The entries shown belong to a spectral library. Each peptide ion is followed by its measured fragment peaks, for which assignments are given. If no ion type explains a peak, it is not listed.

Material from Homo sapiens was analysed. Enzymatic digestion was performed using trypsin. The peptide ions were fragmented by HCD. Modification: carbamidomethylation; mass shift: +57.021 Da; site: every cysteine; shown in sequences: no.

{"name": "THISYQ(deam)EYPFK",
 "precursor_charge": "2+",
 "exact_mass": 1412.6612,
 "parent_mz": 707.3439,
 "productMz": [110.073,120.082,129.104,136.077,147.114,211.121,217.136,239.116,245.131,294.184,334.190,352.202,391.238,439.232,554.302,656.823,683.349,812.395,860.387,975.459,1023.453,1062.488,1175.575],
 "abundance": [8,5,10,23,10,8,6,100,6,7,5,37,51,5,17,10,5,6,8,9,8,46,48],
 "annotation": ["imm. H","imm. F","y1-H2O","imm. Y","y1","a2","int. PF-CO","b2","int. PF","y2","b3-H2O","b3","y3","b4","y4","y10++","y5","y6","b7","y7","b8","y8","y9"]}
Certainty: 99%